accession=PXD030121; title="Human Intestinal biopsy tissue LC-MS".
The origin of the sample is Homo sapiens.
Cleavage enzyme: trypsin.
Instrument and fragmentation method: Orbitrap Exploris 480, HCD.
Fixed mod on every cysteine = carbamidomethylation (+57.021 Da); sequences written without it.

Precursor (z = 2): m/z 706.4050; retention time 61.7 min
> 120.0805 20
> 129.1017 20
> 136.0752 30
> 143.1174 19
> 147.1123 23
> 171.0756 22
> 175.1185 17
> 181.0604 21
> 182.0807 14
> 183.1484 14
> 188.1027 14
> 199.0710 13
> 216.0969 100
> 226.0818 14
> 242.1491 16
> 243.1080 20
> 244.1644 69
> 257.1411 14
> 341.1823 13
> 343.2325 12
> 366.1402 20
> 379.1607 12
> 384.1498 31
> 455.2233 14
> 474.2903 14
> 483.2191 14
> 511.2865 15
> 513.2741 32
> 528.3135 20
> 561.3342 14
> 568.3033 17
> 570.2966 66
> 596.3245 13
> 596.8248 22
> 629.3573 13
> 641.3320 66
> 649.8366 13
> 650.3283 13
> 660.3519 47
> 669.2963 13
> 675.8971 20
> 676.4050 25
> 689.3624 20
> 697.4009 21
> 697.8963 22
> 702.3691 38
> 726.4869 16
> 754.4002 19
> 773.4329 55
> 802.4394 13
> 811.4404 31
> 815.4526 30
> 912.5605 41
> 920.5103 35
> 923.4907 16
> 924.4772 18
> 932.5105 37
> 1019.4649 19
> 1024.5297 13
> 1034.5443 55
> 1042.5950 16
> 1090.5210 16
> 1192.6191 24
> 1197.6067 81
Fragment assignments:
mz,ion
147.1123,y1 +K
244.1644,y2 +P
343.2325,y3 +V
726.4869,y6 +LVK[Carbamyl]
912.5605,y7 +W
243.1080,b2 +QN
129.1017,y1-H2O
226.0818,b2-NH3
384.1498,b4-NH3
483.2191,b5-NH3
669.2963,b6-NH3
697.4009,precursor-H2O²⁺
697.8963,precursor-NH3²⁺
Call: QNTGVWLVK[Carbamyl]VPK
Confidence: fairly high
Chemical formula: C65H106N18O17; Explained intensity: 19%; Backbone bonds with an ion: 6 of 11; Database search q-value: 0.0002; Taxon: Homo sapiens; Order not fixed by the main ion series: Q1-N2, T3-V5, L7-K9